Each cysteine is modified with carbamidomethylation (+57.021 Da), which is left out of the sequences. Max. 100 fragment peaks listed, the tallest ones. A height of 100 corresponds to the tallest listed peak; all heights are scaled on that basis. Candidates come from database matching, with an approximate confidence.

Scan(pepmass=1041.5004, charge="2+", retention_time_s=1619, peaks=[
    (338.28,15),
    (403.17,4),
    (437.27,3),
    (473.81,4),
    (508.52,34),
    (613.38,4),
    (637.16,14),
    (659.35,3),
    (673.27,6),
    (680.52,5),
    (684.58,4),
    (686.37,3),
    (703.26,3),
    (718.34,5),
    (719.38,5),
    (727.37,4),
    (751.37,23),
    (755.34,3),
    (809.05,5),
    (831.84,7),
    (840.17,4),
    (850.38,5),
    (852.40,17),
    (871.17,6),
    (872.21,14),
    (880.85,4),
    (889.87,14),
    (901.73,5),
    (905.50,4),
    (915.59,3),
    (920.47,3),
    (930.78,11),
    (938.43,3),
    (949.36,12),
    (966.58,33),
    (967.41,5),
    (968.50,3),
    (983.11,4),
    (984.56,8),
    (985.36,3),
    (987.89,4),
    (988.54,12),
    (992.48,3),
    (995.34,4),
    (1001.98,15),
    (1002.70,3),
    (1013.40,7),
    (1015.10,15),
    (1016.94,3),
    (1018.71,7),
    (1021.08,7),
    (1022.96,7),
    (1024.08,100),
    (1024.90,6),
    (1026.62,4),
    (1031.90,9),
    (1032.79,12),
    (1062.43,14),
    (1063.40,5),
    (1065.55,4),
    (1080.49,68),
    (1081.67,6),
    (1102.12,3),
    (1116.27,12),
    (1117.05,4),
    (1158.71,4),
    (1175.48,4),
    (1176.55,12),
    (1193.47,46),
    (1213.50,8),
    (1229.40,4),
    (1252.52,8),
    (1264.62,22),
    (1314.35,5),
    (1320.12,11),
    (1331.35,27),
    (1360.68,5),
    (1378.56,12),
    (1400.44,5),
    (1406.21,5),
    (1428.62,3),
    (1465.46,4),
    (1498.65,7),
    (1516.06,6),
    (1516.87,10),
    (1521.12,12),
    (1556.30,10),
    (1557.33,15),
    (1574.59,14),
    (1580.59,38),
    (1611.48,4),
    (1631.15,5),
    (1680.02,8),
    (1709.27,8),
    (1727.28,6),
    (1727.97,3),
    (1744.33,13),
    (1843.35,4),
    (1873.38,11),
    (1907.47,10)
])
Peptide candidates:
* STDVVS(fo)SNALNNTNEGLYR | 65%
* STDVVSS(fo)NALNNTNEGLYR | 25%
Organism: Lactiplantibacillus plantarum; Measured neutral mass: 2080.986 Da
Assigned peaks, assuming the first:
338.28 → y2+
508.52 → y4+
637.16 → y5+
751.37 → y6+
852.40 → y7+
966.58 → y8+
1080.49 → y9+
1193.47 → y10+
1264.62 → y11+
1378.56 → y12+
1465.46 → y13+
1580.59 → y14+
889.87 → y16++
403.17 → b4+
1116.27 → b11+
1331.35 → b13+
1574.59 → b15+
949.36 → y8-NH3+
1062.43 → y9-H2O+
1175.48 → y10-H2O+
1176.55 → y10-NH3+
1360.68 → y12-H2O+
686.37 → b7-H2O+
871.17 → b9-H2O+
872.21 → b9-NH3+
984.56 → b10-H2O+
1213.50 → b12-NH3+
1314.35 → b13-NH3+
1428.62 → b14-NH3+
967.41 → y8+ 13C
1081.67 → y9+ 13C

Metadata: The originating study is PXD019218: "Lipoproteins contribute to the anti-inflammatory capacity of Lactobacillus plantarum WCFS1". The sample derives from Lactiplantibacillus plantarum WCFS1. Sample conditions: strain: WCFS1; material: culture supernatant proteins; medium: chemically defined medium; extract: TCA precipitation, SDS-PAGE gel slices; genotype: lgt deletion mutant; fraction: gel slice 1. Cleavage enzyme: trypsin. Mass spectrometer: LTQ Orbitrap. Fragmentation method: CID. Fragment masses are of low resolution, good to about 0.5 m/z.